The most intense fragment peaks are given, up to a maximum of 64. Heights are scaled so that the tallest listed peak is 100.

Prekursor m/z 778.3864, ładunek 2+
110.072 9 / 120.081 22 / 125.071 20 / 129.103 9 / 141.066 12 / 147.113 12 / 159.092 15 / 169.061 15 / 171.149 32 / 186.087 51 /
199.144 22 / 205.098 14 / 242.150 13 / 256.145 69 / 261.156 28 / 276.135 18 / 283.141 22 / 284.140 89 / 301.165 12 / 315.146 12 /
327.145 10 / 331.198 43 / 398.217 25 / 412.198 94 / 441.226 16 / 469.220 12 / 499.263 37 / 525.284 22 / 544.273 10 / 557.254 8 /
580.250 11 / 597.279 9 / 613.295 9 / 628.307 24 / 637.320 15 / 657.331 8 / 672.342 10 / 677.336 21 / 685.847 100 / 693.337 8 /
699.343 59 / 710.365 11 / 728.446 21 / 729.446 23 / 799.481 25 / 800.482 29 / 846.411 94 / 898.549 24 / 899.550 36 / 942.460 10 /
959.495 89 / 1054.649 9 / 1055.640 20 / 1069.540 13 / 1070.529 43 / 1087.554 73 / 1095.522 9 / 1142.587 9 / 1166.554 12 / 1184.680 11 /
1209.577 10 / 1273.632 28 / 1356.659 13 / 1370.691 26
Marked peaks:
| m/z | ion |
|---|---|
| 685.847 | y11++ |
| 412.198 | internal-PWQ |
| 846.411 | y7 |
| 284.140 | internal-PW |
| 959.495 | y8 |
| 1087.554 | y9 |
| 256.145 | internal-PW-CO |
| 699.343 | y6 |
| 186.087 | b2 |
| 1070.529 | y9-NH3 |
| 499.263 | y4 |
| 261.156 | y2 |
| 1273.632 | y10 |
| 1370.691 | y11 |
| 398.217 | y3 |
| 628.307 | y5 |
| 120.081 | F immonium |
| 525.284 | internal-PWQL |
| 283.141 | b3 |
| 677.336 | y11-NH3++ |
| 441.226 | a4 |
| 637.320 | y10++ |
| 159.092 | W immonium |
| 169.061 | b2-NH3 |
| 1069.540 | y9-H2O |
| 147.113 | y1 |
| 315.146 | internal-WQ |
| 469.220 | b4 |
| 710.365 | b6 |
| 580.250 | b5-NH3 |
| 672.342 | internal-PWQLF |
| 942.460 | y8-NH3 |
| 597.279 | b5 |
| 110.072 | H immonium |
| 129.103 | y1-H2O |
| 693.337 | b6-NH3 |
Plausible peptides: {"ANPWQLFAETHNK": "firm"}
Mods: none; Formula: C71H102N20O20; Calculated mass: 1554.7579 Da; Share of listed intensity explained: 71%; Bond coverage: 11 of 12; Source protein: 30S ribosomal protein S1 (rpsA, A0A6L9JGS6); Location: 351-363; Precursor neutral mass: 1554.758 Da; Residues the ladder does not order: A1-N2
Looks chimeric with: AAVEEGVVAGGGVALVR, charge 2, m/z 777.44; its peaks: b3 242.150, b6 557.254, y8 728.446, y9 799.481, y10 898.549, y12 1054.649

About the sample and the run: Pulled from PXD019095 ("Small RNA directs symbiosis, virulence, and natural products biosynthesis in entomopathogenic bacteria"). Sample organism: Photorhabdus laumondii. Digestion of the proteins employed trypsin. The peptides were measured on Q Exactive.